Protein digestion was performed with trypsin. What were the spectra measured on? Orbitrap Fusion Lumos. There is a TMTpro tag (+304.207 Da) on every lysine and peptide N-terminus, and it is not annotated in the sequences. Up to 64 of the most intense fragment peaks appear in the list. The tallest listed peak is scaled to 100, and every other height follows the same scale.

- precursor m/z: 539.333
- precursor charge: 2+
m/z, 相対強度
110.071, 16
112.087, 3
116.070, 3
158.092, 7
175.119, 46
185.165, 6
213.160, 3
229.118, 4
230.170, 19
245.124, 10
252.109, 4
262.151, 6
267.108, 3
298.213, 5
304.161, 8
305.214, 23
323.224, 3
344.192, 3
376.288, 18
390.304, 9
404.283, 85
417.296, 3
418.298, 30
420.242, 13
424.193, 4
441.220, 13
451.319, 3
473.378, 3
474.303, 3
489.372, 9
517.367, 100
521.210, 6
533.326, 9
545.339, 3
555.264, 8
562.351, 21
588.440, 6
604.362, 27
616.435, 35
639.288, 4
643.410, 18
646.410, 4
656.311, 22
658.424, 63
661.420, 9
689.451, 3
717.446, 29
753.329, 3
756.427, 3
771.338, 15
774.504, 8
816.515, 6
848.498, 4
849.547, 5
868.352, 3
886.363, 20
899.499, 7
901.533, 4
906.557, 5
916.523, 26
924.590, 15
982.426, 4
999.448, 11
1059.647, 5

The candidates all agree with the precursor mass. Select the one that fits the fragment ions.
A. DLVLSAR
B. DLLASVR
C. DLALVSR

Choice C (DLALVSR).

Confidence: secure
Peak assignments: y1 = 175.119, y2 = 262.151, y4 = 474.303, y5 = 545.339, y6 = 658.424, b1 = 420.242, b2 = 533.326, b3 = 604.362, b4 = 717.446, b5 = 816.515, y1-NH3 = 158.092, y2-NH3 = 245.124, y3-NH3 = 344.192, a4 = 689.451, int(LAL) = 298.213, imm. R-NH3 = 112.087, whole tag = 305.214